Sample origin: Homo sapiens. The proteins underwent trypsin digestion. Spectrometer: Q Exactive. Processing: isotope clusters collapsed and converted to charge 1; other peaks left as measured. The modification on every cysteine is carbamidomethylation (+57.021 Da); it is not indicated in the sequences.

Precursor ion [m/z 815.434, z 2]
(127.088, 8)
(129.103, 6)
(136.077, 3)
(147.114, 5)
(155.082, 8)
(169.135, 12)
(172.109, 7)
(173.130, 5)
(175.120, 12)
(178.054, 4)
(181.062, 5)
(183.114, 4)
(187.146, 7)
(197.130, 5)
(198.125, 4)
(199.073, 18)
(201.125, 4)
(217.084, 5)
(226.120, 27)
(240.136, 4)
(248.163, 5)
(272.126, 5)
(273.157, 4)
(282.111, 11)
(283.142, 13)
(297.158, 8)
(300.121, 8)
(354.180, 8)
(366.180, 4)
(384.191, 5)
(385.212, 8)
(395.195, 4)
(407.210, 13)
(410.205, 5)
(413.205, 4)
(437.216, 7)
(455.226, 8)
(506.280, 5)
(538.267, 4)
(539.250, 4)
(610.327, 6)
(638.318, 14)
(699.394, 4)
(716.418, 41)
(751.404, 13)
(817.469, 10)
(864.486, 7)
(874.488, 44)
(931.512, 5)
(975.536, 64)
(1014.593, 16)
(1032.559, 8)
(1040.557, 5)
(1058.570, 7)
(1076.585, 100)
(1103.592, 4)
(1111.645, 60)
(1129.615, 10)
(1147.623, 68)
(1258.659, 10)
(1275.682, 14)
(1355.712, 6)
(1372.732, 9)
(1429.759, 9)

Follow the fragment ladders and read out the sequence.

The uncharged mass of the precursor at m/z 815.434 (2+) is 1628.853 Da.

y-ion ladder, read starting at the C-terminus, from H2O plus a proton (19.018):
y1 175.120: +156.102 = R
y3 407.210: +232.090 = a mass that would fit M + T
y4 506.280: +99.070 = V
y6 716.418: +210.138 = a mass that would fit L/I + P
y7 817.469: +101.051 = T
y8 874.488: +57.019 = G
y9 975.536: +101.048 = T
y10 1076.585: +101.049 = T
y11 1147.623: +71.038 = A
y12 1275.682: +128.059 = Q
y13 1372.732: +97.050 = P
y14 1429.759: +57.027 = G
Subtract the last y ion from the whole peptide (MH+): 200.10 = a mass that would fit L/I + S, or T + V

Putting the steps together: {200.10}GPQATTGT{210.138}V{232.090}R. This is not a full sequence.

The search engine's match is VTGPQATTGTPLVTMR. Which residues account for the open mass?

VT accounts for the 200.10 gap (calc. 200.116).
PL accounts for the 210.138 gap (calc. 210.137).
TM accounts for the 232.090 gap (calc. 232.088).
The peptide's calculated mass is 1628.856 Da.

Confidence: firm, 99%
Peak labels:
127.088	int. GP-CO
155.082	int. GP
173.130	a2
175.120	y1
183.114	b2-H2O
198.125	int. PQ-CO
201.125	b2
226.120	int. PQ
240.136	b3-H2O
283.142	int. GPQ
297.158	int. PQA
354.180	int. GPQA
384.191	int. TGPQ
407.210	y3
506.280	y4
638.318	b7-NH3
699.394	y6-NH3
716.418	y6
817.469	y7
874.488	y8
975.536	y9
1058.570	y10-H2O
1076.585	y10
1129.615	y11-H2O
1147.623	y11
1258.659	y12-NH3
1275.682	y12
1355.712	y13-NH3
1372.732	y13
1429.759	y14